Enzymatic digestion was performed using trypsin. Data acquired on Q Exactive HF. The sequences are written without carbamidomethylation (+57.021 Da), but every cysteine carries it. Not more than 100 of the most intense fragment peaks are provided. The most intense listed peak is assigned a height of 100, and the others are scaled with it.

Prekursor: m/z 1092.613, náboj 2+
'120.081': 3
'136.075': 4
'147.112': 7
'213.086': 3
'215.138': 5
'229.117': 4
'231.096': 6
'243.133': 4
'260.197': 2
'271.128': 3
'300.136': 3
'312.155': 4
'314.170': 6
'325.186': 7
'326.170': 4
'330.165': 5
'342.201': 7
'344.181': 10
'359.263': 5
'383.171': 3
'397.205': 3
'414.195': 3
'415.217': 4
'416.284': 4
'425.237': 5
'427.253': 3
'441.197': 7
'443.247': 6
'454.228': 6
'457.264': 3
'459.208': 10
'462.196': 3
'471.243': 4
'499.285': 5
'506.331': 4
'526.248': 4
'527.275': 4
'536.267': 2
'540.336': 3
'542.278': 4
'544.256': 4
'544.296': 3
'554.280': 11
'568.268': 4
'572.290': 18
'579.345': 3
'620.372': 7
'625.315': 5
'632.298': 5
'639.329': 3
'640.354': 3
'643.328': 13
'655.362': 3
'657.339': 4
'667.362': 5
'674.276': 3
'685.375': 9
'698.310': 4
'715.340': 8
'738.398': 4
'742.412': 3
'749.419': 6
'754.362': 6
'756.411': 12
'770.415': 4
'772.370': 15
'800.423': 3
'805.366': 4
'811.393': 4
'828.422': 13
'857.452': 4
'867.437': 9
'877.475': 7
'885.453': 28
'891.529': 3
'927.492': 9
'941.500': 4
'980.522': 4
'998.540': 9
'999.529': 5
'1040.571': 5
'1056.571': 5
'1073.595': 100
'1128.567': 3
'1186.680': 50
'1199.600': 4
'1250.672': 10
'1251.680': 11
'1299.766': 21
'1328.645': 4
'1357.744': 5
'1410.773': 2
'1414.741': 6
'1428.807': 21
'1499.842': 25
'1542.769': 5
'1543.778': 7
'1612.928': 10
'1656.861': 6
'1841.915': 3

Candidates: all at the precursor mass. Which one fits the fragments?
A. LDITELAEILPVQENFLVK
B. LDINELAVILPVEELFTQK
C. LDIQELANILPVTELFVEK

A, LDITELAEILPVQENFLVK. How many b and y ions match? 20 for A, 3 for B and 3 for C.

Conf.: 0.99
Ion assignments: 120.08 F immonium, 147.11 y(1), 213.09 int. TE-H2O, 215.14 int. IT, 229.12 b(2), 231.10 int. TE, 243.13 int. EL, 312.16 int. DIT-H2O, 314.17 int. ELA, 325.19 int. PVQ, 326.17 int. ITE-H2O, 330.17 int. DIT, 342.20 b(3), 344.18 int. ITE, 359.26 y(3), 415.22 int. TELA, 425.24 b(4)-H2O, 427.25 int. LAEI, 443.25 b(4), 454.23 int. PVQE, 457.26 int. ITEL, 459.21 int. DITE, 506.33 y(4), 544.30 a(5), 554.28 b(5)-H2O, 568.27 int. PVQEN, 572.29 b(5), 620.37 y(5), 667.36 b(6)-H2O, 685.38 b(6), 715.34 int. PVQENF, 738.40 b(7)-H2O, 749.42 y(6), 756.41 b(7), 867.44 b(8)-H2O, 877.48 y(7), 885.45 b(8), 980.52 b(9)-H2O, 998.54 b(9), 1056.57 y(9)-NH3, 1073.60 y(9), 1186.68 y(10), 1299.77 y(11), 1428.81 y(12), 1499.84 y(13), 1612.93 y(14)